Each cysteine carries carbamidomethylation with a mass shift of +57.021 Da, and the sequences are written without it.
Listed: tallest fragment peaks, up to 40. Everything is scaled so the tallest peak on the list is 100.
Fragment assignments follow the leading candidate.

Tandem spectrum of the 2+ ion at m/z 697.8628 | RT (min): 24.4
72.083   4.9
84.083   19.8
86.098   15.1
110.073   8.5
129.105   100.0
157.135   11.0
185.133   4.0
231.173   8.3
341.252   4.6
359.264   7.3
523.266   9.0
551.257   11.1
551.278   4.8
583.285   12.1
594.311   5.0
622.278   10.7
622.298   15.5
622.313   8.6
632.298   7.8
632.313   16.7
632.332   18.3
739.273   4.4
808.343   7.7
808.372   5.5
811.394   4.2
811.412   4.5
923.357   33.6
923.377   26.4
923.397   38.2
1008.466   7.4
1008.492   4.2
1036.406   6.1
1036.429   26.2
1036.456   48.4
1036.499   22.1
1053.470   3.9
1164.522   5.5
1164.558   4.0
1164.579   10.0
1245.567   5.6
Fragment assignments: 231.17 [y2]; 359.26 [y3]; 551.26 [b5]; 622.30 [b6]; 808.37 [b8]; 923.38 [b9]; 1036.46 [b10]; 1164.56 [b11]; 632.31 [b12^2]; 341.25 [y3-18]; 157.14 [a2]; 1008.47 [a10]; 72.08 [imm. V]; 86.10 [imm. L/I]; 110.07 [imm. H]
Putative IDs:
  AINDHAADDIKVL (0.99)
Elemental formula: C60H99N17O21 | Matched intensity: 34% | Bonds covered: 7 of 12 | Source protein: Malate dehydrogenase (mdh, A0ABM9GRL2) | Organism: Streptomyces globisporus | Neutral mass: 1393.711 Da

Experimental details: The sample material stems from Streptomyces globisporus. Conditions of this sample: material: mycelium; setting: rhizosphere isolate of wild medicinal plants; medium: ISP-4 broth; time: 3 days growth; extract: intracellular proteins, tryptic digest. The enzyme used for digestion was trypsin. Analysis was carried out on TripleTOF 5600.